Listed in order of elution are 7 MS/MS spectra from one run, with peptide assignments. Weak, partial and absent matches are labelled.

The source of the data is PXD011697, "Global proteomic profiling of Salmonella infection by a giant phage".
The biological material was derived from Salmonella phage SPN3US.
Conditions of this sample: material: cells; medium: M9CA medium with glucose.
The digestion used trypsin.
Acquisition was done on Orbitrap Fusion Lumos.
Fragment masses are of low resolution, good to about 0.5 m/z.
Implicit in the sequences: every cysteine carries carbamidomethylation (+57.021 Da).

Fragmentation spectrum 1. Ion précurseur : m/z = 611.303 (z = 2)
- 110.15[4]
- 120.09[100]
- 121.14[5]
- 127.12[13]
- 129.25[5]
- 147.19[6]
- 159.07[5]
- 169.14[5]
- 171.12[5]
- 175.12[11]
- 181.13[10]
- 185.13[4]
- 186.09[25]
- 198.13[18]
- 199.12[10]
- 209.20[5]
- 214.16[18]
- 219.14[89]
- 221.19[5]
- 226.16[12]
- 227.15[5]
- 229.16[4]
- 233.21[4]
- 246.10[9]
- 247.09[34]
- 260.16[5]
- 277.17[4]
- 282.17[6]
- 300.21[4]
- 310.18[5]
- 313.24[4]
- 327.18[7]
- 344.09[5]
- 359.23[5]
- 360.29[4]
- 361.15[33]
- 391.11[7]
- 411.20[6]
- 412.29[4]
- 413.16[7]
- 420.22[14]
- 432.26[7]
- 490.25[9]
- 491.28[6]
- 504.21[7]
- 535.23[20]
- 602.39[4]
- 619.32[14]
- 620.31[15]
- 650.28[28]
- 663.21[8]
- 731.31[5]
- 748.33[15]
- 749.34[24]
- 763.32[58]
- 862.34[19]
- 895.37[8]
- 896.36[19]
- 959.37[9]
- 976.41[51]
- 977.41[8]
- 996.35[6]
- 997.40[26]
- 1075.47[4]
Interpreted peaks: y1 +R 175.12, y2 +A 246.10, y3 +I 359.23, y4 +M 490.25, y5 +E 619.32, y6 +E 748.33, y7 +F 895.37, b2 +[+26.0157]-QA 226.16, b3 +T 327.18, b8 976.41, y2-NH3 229.16, y6-NH3 731.31, b2-NH3 209.20, b8-NH3 959.37, a1 127.12, a2 198.13, imm. F 120.09, b8 isotope 977.41
Plausible peptides:
  [+26.0157]-QATFEEMIAR, probability 0.55

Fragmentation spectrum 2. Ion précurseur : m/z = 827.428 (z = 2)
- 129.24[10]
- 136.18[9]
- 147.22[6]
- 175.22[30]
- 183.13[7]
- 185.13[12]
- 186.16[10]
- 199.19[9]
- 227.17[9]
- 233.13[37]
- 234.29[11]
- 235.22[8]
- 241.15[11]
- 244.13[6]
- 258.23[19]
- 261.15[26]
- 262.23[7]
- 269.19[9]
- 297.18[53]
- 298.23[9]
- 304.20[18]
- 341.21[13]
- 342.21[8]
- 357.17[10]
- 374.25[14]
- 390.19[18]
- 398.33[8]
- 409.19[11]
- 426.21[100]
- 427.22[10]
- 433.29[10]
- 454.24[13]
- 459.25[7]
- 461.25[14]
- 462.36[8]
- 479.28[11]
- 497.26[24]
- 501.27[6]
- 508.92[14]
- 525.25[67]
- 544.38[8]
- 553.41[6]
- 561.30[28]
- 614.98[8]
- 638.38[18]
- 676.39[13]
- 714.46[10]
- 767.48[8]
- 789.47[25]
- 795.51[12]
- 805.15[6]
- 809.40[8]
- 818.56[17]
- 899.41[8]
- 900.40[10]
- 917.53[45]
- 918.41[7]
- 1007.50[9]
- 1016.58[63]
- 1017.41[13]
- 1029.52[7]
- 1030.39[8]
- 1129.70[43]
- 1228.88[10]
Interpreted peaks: y1 +R 175.22, y2 +E 304.20, y3 +E 433.29, y4 +K 561.30, y5 +D 676.39, y6 +I 789.47, y7 +Q 917.53, y7 2+ 459.25, y8 +V 1016.58, y8 2+ 508.92, y9 +I 1129.70, y10 +V 1228.88, y10 2+ 614.98, b3 +[-18.0106]-EGQ 297.18, b4 +E 426.21, b5 +V 525.25, b6 +I 638.38, y4-NH3 544.38, y7-H2O 899.41, b4-NH3 409.19, a3 269.19, a5 497.26, precursor-H2O 2+ 818.56, b4 isotope 427.22, y7 isotope 918.41, y8 isotope 1017.41
Plausible peptides:
  [-18.0106]-EGQEVIVQIDKEER, probability 0.75

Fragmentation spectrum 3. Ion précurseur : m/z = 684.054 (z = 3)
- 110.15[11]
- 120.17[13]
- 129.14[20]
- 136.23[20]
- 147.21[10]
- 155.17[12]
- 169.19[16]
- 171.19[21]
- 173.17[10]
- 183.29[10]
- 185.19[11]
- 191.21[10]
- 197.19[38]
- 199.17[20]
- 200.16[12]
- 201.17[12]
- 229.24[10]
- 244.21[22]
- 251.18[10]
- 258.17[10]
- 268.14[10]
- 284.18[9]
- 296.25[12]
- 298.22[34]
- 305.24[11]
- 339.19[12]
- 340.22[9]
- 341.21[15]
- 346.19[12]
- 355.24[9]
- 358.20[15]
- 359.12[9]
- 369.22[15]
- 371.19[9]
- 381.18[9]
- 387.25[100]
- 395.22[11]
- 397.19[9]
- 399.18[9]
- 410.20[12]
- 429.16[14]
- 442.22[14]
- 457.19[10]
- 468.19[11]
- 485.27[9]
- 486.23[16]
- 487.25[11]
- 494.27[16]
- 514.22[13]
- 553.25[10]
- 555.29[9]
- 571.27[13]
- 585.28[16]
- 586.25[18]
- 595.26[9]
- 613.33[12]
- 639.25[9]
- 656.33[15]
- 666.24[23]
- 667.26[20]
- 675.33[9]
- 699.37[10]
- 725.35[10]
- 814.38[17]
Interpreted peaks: y1 +K 147.21, y2 +P 244.21, y3 +N 358.20, y5 +VE 586.25, y6 +I 699.37, y7 +D 814.38, b2 +[+42.0106]-LK 284.18, b3 +D 399.18, b5 +GV 555.29, b7 +GL 725.35, b9 2+ +LP 468.19, b3-H2O 381.18, a3 371.19
Plausible peptides:
  [+42.0106]-LKDGVGLLPTSLDIVENPK, probability 0.90

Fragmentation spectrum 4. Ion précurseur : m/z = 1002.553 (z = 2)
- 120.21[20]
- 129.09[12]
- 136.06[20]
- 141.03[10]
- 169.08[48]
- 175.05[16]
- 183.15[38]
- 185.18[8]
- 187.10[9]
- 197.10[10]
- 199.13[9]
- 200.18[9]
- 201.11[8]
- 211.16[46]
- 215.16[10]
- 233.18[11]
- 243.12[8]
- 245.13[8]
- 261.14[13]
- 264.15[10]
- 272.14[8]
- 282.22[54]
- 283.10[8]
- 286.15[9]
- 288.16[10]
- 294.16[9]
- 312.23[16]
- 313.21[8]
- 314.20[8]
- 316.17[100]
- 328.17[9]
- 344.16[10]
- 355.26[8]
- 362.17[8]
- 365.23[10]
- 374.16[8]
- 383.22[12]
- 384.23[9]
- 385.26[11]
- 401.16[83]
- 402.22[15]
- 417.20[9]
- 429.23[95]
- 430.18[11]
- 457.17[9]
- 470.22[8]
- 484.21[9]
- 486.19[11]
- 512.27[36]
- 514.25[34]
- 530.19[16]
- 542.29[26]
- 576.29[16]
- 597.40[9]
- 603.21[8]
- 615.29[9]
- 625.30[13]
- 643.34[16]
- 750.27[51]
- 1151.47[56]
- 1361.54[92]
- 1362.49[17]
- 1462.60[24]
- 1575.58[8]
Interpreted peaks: y1 +R 175.05, y3 +VQ 402.22, y9 1151.47, y9 2+ 576.29, y11 +PL 1361.54, y12 +T 1462.60, b2 +LP 211.16, b3 +A 282.22, b4 +F 429.23, b5 +I 542.29, b6 +T 643.34, y2-NH3 286.15, y3-NH3 385.26, b3-H2O 264.15, b6-H2O 625.30, a2 183.15, a4 401.16, a5 514.25, a6 615.29, b4 isotope 430.18, y11 isotope 1362.49
Plausible peptides:
  LPAFITPLPSSLW[+31.9898]FVQR, probability 0.85

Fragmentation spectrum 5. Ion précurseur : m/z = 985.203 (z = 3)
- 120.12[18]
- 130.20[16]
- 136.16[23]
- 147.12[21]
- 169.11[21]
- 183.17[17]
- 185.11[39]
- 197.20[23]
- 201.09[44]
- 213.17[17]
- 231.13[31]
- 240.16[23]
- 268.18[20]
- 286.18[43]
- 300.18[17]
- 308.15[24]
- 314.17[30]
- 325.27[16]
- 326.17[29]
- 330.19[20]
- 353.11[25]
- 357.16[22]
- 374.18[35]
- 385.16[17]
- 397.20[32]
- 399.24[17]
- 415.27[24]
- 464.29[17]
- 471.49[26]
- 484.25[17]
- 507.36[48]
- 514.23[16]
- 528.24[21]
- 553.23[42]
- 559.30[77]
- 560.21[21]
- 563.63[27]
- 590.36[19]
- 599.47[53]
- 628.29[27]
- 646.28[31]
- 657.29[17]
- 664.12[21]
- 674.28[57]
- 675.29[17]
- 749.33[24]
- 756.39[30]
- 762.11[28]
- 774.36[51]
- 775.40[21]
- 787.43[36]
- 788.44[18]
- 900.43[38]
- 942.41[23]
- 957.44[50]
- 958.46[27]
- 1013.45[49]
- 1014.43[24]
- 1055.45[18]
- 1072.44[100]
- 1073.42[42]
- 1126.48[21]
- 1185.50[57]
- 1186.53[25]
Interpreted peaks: y1 +K 147.12, y3 +NL 374.18, y5 +GQ 559.30, y6 +D 674.28, y7 +L 787.43, y8 +L 900.43, y9 +G 957.44, y10 +N[+0.9840] 1072.44, y11 +L 1185.50, b2 +IA 185.11, b3 +T 286.18, b7 646.28, b8 +Q 774.36, b10 +PA 942.41, b11 +A 1013.45, b11 2+ 507.36, b12 +L 1126.48, b13 2+ +A 599.47, b14 2+ +E 664.12, y3-NH3 357.16, y4-H2O 484.25, y6-NH3 657.29, y10-NH3 1055.45, b3-H2O 268.18, b7-H2O 628.29, b8-H2O 756.39, imm. F 120.12, y5 isotope 560.21, y6 isotope 675.29, b8 isotope 775.40, y7 isotope 788.44, y9 isotope 958.46, b11 isotope 1014.43, y10 isotope 1073.42, y11 isotope 1186.53
Plausible peptides:
  IATFGGVQPAALAELTEVLN[+0.9840]GLLDGQNLK, probability 0.99

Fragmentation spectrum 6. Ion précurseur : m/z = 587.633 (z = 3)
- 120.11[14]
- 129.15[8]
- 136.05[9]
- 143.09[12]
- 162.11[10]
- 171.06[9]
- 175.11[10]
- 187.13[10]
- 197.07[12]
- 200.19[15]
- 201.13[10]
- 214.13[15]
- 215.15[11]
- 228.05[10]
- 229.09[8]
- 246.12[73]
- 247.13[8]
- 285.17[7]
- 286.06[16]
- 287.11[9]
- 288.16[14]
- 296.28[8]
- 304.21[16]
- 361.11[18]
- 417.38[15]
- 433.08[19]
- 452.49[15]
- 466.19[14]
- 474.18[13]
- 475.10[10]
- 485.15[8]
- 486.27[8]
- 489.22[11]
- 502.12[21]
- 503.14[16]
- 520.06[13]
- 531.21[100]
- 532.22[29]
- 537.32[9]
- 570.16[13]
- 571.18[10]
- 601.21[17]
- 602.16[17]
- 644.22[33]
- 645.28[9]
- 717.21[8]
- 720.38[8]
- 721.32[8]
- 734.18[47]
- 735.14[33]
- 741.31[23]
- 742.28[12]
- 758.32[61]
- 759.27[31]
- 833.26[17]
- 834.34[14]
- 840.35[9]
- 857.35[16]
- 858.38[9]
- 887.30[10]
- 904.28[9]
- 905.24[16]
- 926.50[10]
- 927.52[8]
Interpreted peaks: y1 +R 175.11, y2 +A 246.12, y3 +D 361.11, y4 +I 474.18, y5 +G 531.21, y7 +NL 758.32, y8 +V 857.35, b3 +[+42.0106]-FNE 433.08, b4 +S 520.06, b6 +VD 734.18, b7 +V 833.26, b8 +A 904.28, y2-H2O 228.05, y7-NH3 741.31, b2-H2O 286.06, b5-H2O 601.21, b6-NH3 717.21, b4-H2O or b9 2+ 502.12, y6 or b12 2+ 644.22, imm. F 120.11, y5 isotope 532.22, y7-NH3 isotope 742.28, y7 isotope 759.27, y8 isotope 858.38
Plausible peptides:
  [+42.0106]-FNESVDVAVNLGIDAR, probability 0.75

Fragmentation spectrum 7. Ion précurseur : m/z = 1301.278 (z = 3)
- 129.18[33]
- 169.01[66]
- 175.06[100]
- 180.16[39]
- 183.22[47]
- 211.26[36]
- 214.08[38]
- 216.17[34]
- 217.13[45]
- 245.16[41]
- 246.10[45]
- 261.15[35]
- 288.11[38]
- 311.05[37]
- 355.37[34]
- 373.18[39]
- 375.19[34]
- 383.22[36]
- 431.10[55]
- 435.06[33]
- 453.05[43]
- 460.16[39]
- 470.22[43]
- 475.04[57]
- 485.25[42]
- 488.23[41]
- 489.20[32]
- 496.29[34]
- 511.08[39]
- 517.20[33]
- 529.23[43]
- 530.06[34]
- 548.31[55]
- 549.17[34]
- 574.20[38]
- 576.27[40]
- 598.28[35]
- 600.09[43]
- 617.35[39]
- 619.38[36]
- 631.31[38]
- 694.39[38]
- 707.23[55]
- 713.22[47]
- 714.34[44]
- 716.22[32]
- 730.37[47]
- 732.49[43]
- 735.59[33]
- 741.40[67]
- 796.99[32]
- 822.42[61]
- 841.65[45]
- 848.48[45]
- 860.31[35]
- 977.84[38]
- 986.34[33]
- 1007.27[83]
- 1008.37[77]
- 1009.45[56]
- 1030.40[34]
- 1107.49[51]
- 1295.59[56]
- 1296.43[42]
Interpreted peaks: y1 +R 175.06, y2 +A 246.10, y7 707.23, y8 +N[+0.9840] 822.42, y10 +VW 1107.49, y12 +GM 1295.59, b2 +LM[+15.9949] 261.15, b7 713.22, b8 +F 860.31, y12 isotope 1296.43
Plausible peptides:
  LM[+15.9949]PNVAAFNSDNPANPYMEGEVNLGMVWN[+0.9840]GSAFVAR with an M+2 precursor, probability 0.45